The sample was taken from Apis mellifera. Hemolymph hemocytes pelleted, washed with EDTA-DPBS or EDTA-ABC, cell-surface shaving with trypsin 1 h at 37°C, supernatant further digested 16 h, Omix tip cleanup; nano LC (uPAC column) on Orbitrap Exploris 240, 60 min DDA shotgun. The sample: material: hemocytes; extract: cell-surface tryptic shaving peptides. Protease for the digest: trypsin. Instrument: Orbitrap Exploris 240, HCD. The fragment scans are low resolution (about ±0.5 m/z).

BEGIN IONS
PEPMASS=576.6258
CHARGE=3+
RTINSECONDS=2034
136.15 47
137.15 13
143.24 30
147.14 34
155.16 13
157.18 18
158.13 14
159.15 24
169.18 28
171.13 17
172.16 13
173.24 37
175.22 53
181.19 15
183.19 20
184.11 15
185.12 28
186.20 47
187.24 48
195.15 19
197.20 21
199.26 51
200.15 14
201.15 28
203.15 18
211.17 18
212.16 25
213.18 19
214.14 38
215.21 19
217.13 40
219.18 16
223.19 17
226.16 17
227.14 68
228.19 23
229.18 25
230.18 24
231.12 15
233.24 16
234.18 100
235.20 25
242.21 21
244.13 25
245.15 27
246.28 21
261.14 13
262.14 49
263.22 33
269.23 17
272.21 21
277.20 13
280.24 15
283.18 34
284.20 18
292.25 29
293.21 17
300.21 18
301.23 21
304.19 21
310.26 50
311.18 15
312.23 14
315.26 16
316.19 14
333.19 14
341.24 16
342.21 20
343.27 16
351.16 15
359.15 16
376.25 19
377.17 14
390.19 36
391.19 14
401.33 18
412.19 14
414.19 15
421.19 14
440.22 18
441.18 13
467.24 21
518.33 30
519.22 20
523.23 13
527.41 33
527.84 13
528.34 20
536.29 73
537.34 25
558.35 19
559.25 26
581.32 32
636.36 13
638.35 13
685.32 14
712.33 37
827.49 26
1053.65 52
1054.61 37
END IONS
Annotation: 147.14 [y1] | 310.26 [y2] | 536.29 [y4] | 827.49 [y6] | 1053.65 [y8] | 527.41 [y8^2] | 262.14 [b2] | 376.25 [b3] | 421.19 [y3-H2O] | 244.13 [b2-H2O] | 245.15 [b2-NH3] | 359.15 [b3-NH3] | 234.18 [a2] | 518.33 [y4-H2O or y8-H2O^2] | 136.15 [imm Y] | 537.34 [y4 isotope] | 1054.61 [y8 isotope]
Shortlist: {"NFNVSLPEYKPEYK": "secure, 99%"}
Monoisotopic mass: 1726.8566 Da | Bonds covered: 7 of 13 | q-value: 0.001 | Protein: Probable 28S rRNA (Cytosine-C(5))-methyltransferase (410262, A0A7M7R4C1)